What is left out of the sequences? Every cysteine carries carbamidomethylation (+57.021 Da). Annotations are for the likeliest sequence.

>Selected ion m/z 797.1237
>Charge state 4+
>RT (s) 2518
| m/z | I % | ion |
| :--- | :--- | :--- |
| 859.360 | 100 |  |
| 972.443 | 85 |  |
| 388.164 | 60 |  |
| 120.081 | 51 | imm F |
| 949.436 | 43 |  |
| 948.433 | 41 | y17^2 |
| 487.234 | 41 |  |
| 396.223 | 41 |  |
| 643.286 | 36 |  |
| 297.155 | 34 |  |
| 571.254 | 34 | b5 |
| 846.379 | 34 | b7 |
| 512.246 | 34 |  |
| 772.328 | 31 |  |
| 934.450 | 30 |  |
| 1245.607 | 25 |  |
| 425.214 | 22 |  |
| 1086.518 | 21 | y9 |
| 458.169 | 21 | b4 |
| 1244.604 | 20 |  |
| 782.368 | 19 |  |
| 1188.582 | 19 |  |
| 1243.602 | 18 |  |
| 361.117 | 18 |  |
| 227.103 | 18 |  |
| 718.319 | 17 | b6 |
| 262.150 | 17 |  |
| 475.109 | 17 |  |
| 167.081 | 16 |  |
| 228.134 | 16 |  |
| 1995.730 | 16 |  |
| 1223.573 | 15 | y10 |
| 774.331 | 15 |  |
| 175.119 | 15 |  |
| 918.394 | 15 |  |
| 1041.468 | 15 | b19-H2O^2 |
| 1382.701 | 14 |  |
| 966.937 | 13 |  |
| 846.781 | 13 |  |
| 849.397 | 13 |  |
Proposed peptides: {"CPEALFQPSFLGMEANGIHETTYNSIMK": "90%"}
Mods: only the fixed ones; Molecular formula: C140H213N35O44S3; Theoretical neutral mass: 3184.4668 Da; Error: -0.3 ppm; Bonds covered: 7 of 27; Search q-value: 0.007; Precursor neutral mass: 3184.466 Da

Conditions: Digestion: trypsin. Spectra were acquired on Orbitrap Fusion.